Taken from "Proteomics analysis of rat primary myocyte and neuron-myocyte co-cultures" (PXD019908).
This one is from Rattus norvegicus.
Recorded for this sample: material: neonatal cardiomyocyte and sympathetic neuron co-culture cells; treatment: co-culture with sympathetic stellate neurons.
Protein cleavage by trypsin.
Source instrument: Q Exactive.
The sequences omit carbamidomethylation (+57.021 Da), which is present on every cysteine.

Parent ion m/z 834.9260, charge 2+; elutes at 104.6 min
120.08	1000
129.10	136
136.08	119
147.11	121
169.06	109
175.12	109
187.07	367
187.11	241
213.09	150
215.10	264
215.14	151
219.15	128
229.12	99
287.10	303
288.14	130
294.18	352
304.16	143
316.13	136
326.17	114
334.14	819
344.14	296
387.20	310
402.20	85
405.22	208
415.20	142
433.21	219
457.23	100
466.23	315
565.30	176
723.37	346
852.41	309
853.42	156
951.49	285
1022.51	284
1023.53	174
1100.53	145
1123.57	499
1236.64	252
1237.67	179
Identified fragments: 147.11 = y1 | 294.18 = y2 | 466.23 = y4 | 565.30 = y5 | 723.37 = y7 | 852.41 = y8 | 951.49 = y9 | 1022.51 = y10 | 1123.57 = y11 | 1236.64 = y12 | 187.07 = b2 | 334.14 = b3 | 433.21 = b4 | 129.10 = y1-H2O | 169.06 = b2-H2O | 316.13 = b3-H2O | 415.20 = b4-H2O | 215.14 = internal-LT | 229.12 = internal-VE | 304.16 = internal-GFV | 120.08 = F immonium
Top hit: EGFVLTAVEGTVGDFK
Probability correct: 0.99
Chemical formula: C76H117N17O25
Share of listed intensity explained: 66%
Bonds covered: 12 of 15
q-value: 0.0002
From protein: Nodal modulator 1 (Nomo1, D3ZSA9)
Protein positions: 848-863
Organism: Rattus norvegicus
Measured neutral mass: 1667.837 Da